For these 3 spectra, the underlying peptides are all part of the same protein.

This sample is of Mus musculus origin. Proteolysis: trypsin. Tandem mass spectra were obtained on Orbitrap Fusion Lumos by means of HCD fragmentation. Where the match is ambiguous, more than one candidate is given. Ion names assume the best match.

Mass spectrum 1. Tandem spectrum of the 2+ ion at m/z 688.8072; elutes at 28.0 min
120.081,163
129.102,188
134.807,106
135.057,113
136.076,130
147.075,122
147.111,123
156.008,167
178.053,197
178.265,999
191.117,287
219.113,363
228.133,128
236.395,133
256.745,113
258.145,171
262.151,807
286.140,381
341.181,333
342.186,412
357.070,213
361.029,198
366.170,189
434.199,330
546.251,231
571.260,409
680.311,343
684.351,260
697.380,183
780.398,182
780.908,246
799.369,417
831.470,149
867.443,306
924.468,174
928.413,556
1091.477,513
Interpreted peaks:
| m/z | ion |
|---|---|
| 262.15 | y2+ |
| 434.20 | y4+ |
| 571.26 | y5+ |
| 684.35 | y6+ |
| 799.37 | y7+ |
| 928.41 | y8+ |
| 1091.48 | y9+ |
| 286.14 | b3+ |
| 258.15 | a3+ |
| 136.08 | imm Y |
Possible identities:
1. ADVYEDIHGDSR (0.99)

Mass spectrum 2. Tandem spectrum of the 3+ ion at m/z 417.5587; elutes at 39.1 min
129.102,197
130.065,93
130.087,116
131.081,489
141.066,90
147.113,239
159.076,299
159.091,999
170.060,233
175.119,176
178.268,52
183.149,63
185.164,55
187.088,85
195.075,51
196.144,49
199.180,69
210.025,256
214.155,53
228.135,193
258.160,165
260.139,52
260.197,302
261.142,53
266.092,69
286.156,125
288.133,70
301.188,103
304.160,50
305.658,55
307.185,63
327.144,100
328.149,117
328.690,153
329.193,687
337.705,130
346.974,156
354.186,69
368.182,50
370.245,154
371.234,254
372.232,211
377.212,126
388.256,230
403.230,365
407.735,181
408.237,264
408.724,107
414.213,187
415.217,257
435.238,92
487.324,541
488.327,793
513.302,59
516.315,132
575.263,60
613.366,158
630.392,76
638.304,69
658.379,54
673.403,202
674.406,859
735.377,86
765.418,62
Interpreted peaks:
| m/z | ion |
|---|---|
| 175.12 | y1+ |
| 304.16 | y2+ |
| 403.23 | y3+ |
| 516.32 | y4+ |
| 613.37 | y5+ |
| 307.19 | y5++ |
| 228.14 | b2+ |
| 638.30 | b5+ |
| 368.18 | b6++ |
| 159.09 | imm W |
Possible identities:
1. LNHSWPIVER (0.99)

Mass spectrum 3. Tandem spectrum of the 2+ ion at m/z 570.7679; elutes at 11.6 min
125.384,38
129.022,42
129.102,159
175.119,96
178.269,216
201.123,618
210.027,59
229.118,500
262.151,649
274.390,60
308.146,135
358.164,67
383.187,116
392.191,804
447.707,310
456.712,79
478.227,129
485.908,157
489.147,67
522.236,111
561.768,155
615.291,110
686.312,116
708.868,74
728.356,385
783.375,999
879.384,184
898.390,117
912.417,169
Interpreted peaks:
| m/z | ion |
|---|---|
| 175.12 | y1+ |
| 262.15 | y2+ |
| 478.23 | y4+ |
| 615.29 | y5+ |
| 308.15 | y5++ |
| 783.38 | y7+ |
| 392.19 | y7++ |
| 912.42 | y8+ |
| 456.71 | y8++ |
| 229.12 | b2+ |
| 358.16 | b3+ |
| 879.38 | b8+ |
| 383.19 | y7-H2O++ |
| 447.71 | y8-H2O++ |
| 201.12 | a2+ |
| 561.77 | precursor-H2O++ |
Possible identities:
1. DLEPAHTDSR (0.99)

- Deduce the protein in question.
  SURP and G-patch domain-containing protein 2 (Sugp2, Q8CH09).

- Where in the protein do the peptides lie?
  ADVYEDIHGDSR (48-59), DLEPAHTDSR (107-116), LNHSWPIVER (623-632).

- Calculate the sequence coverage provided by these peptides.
  32 of the 1067 residues, or 3%.